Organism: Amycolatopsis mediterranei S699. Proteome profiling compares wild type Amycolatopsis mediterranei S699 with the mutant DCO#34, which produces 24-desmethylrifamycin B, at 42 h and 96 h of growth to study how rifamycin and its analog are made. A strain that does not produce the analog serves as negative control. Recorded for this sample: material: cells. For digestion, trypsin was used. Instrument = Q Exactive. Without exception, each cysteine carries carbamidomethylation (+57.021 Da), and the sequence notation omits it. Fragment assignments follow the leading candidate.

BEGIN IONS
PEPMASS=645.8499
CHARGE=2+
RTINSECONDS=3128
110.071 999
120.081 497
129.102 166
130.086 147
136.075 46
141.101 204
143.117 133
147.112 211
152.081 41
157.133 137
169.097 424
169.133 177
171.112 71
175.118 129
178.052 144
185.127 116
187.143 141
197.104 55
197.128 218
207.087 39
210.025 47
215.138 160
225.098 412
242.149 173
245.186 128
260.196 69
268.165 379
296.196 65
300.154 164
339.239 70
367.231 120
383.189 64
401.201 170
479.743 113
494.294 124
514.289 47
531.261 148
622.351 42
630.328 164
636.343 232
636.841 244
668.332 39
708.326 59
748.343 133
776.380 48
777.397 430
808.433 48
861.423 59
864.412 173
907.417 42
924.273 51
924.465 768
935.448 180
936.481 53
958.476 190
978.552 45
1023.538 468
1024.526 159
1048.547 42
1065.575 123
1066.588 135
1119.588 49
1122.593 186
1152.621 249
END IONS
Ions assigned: 120.08 = Imm-F | 141.10 = a2 | 169.10 = b2 | 175.12 = y1 | 268.17 = b3 | 296.20 = int. PVV | 339.24 = a4 | 367.23 = b4 | 531.26 = y4 | 630.33 = y5 | 636.84 = prec-H2O²⁺ | 777.40 = y6 | 924.47 = y7 | 1023.54 = y8 | 1122.59 = y9
Match: APVVFFVQNNR
Reliability: 99%
Modified residues: none
Elemental formula: C60H91N17O15
Theoretical neutral mass: 1289.6881 Da
Error: -2.2 ppm
Intensity explained: 39%
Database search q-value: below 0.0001
Precursor neutral mass: 1289.685 Da
Residues the ladder does not order: A1-P2, Q8-N10